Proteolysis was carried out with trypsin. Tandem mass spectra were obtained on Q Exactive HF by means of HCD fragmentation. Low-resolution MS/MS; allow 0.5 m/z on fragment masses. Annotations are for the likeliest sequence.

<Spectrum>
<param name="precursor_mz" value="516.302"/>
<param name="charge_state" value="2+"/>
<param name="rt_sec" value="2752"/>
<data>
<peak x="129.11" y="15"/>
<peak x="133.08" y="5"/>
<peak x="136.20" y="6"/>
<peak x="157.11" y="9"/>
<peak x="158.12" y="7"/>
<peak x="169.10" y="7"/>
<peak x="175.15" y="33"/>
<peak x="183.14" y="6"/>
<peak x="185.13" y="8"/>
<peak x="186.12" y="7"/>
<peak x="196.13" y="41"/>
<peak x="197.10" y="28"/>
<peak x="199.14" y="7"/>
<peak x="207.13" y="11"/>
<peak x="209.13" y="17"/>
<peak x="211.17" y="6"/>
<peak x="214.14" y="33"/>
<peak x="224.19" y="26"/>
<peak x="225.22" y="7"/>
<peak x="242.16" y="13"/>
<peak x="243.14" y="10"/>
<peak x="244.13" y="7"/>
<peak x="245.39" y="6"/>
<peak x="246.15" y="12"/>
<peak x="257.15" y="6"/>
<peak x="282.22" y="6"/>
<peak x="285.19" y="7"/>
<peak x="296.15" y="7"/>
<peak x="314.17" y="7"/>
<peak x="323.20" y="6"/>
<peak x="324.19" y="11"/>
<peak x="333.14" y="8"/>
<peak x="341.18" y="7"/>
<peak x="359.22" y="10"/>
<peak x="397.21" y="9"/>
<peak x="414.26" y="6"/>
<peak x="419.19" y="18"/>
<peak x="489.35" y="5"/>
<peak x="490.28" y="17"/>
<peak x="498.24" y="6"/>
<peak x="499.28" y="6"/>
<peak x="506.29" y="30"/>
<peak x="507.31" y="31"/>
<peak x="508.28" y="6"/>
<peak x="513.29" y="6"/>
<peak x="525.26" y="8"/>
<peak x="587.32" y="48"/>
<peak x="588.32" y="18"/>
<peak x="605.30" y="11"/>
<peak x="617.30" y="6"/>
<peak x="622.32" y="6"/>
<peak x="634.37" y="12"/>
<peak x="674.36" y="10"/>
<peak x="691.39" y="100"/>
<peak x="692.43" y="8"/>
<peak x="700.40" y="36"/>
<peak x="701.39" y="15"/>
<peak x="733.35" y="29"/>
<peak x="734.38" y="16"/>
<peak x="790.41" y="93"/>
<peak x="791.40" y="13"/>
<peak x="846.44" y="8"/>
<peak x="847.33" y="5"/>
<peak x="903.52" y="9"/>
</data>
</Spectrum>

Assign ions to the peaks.
175.15 [y1], 246.15 [y2], 359.22 [y3], 506.29 [y4], 634.37 [y5], 691.39 [y6], 790.41 [y7], 903.52 [y8], 242.16 [b2], 157.11 [y1-18], 489.35 [y4-17], 617.30 [y5-17], 674.36 [y6-17], 224.19 [b2-18], 323.20 [b3-18], 324.19 [b3-17], 214.14 [a2], 507.31 [parent-18^2], 692.43 [y6 isotope], 791.40 [y7 isotope]

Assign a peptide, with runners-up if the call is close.
QLVGQFIAR
Reliability: near certain, 99%